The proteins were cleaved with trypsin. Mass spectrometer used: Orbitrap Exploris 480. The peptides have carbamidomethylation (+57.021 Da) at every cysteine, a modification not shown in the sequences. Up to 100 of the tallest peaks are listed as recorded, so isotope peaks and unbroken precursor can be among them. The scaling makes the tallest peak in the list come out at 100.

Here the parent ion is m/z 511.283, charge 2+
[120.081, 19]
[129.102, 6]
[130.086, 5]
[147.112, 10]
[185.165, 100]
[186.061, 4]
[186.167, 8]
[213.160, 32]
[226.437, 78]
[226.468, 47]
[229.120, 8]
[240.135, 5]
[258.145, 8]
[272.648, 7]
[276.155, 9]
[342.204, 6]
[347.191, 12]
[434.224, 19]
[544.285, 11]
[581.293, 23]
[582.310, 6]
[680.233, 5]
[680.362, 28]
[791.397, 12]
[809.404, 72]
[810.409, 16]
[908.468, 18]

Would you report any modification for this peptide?
No modification to report.

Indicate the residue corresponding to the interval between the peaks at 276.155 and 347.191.
They sit 71.036 apart, and that matches alanine (A) (residue mass 71.037).

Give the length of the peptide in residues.
9 amino acid residues.

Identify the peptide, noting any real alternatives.
LVEVFSAEK
Probability correct: 99%
Runners-up: none found

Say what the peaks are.
y1: 147.112
y2: 276.155
y3: 347.191
y4: 434.224
y5: 581.293
y6: 680.362
y7: 809.404
y8: 908.468
b2: 213.160
b3: 342.204
y1-H2O: 129.102
y1-NH3: 130.086
y2-H2O: 258.145
y7-H2O: 791.397
a2: 185.165
int(VE): 229.120
Imm-F: 120.081
a2+i: 186.167
y7+i: 810.409

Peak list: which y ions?
y1, y2, y3, y4, y5, y6, y7 and y8.